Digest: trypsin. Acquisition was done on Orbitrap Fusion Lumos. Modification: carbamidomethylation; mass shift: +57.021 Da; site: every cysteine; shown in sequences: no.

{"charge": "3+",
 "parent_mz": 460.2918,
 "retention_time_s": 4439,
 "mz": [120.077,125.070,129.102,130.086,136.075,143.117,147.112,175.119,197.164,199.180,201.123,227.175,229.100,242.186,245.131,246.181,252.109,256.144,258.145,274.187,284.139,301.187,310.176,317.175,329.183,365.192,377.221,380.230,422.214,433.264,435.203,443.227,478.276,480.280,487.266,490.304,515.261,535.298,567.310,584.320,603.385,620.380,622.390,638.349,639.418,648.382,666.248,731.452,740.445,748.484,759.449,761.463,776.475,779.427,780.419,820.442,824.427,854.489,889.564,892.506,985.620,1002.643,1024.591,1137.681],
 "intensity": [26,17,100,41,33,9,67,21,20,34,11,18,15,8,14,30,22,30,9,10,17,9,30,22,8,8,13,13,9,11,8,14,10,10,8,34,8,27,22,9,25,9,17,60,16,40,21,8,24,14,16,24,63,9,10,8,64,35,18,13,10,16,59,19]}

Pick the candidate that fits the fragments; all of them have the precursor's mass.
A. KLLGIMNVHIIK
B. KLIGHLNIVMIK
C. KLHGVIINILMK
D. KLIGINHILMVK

D fits best. How many b and y ions does each candidate match? 5 for A, 8 for B, 4 for C and 14 for D.

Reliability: secure, 99%
Marked peaks: 147.112 y(1), 246.181 y(2), 377.221 y(3), 490.304 y(4), 603.385 y(5), 740.445 y(6), 854.489 y(7), 1024.591 y(9), 1137.681 y(10), 242.186 b(2), 639.418 b(6), 776.475 b(7), 889.564 b(8), 1002.643 b(9), 129.102 y(1)-H2O, 130.086 y(1)-NH3, 622.390 b(6)-NH3, 759.449 b(7)-NH3, 380.230 b(7)-NH3^2, 985.620 b(9)-NH3, 748.484 a(7), 365.192 int INH, 422.214 int GINH, 478.276 int INHI